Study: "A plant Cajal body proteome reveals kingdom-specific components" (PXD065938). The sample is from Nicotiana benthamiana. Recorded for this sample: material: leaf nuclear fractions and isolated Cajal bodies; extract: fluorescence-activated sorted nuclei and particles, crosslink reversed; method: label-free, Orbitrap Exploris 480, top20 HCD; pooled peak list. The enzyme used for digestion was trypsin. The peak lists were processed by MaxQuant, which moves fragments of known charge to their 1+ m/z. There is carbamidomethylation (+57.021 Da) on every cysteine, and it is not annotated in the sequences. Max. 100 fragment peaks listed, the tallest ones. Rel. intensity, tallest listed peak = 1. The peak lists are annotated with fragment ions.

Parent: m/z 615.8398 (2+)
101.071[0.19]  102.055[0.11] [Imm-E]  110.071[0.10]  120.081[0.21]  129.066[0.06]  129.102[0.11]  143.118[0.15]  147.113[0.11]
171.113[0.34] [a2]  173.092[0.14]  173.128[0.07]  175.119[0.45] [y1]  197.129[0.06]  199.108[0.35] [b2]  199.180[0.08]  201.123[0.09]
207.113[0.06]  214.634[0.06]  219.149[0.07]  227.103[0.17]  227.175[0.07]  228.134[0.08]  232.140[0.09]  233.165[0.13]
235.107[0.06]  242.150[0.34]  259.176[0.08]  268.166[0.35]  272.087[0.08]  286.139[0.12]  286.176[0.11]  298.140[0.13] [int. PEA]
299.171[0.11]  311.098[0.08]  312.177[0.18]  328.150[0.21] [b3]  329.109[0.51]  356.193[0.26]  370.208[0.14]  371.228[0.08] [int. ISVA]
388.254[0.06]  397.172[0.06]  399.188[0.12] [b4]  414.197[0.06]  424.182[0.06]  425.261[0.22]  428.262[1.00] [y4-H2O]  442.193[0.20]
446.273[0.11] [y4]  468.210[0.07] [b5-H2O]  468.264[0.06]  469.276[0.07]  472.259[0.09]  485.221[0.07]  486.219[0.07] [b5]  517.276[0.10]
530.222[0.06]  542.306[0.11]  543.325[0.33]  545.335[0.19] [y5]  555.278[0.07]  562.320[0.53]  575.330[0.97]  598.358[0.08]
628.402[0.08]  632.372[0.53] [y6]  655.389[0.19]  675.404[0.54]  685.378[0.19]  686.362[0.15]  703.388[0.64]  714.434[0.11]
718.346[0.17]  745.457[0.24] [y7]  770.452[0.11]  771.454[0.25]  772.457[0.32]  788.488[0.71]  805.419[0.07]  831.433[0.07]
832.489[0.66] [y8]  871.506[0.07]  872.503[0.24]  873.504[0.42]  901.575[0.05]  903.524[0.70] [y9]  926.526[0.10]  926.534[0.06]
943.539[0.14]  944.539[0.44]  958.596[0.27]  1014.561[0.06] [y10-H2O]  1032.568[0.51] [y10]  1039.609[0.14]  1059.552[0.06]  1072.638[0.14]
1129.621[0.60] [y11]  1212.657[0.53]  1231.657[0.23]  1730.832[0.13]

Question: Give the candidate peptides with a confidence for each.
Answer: TPEASISVALSR
Posterior probability: 99%

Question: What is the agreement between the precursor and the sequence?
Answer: The calculated m/z equals 615.8381; accordingly, the error equals +2.8 ppm.

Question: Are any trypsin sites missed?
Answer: The peptide contains none.

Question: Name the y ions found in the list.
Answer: y1, y4, y5, y6, y7, y8, y9, y10 and y11.